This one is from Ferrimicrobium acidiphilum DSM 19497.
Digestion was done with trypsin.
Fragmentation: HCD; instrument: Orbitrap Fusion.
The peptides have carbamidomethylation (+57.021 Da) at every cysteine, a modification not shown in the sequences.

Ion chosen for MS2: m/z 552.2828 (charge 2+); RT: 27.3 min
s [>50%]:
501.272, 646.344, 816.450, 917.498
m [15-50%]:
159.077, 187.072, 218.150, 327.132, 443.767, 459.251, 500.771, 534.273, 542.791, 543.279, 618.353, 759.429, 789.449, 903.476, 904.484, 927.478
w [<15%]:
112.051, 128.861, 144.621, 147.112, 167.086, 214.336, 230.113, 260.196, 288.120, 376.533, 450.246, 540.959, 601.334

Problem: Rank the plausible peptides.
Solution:
1. GETGLEDAIAK [99%]

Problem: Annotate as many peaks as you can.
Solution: 147.112: y(1), 159.077: a(2), 187.072: b(2), 218.150: y(2), 288.120: b(3), 327.132: b(4)-H2O, 450.246: y(9)-H2O^2, 459.251: y(9)^2, 543.279: precursor-H2O^2, 646.344: y(6), 759.429: y(7), 816.450: y(8), 917.498: y(9)

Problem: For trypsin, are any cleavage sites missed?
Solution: Zero.

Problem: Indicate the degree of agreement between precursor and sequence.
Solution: By calculation the m/z is 552.2826, which means an error of +0.4 ppm.

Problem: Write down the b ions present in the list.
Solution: b2 and b3.

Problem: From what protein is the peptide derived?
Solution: 30S ribosomal protein S1 (rpsA, A0A0D8FSJ1), residues 25 to 35.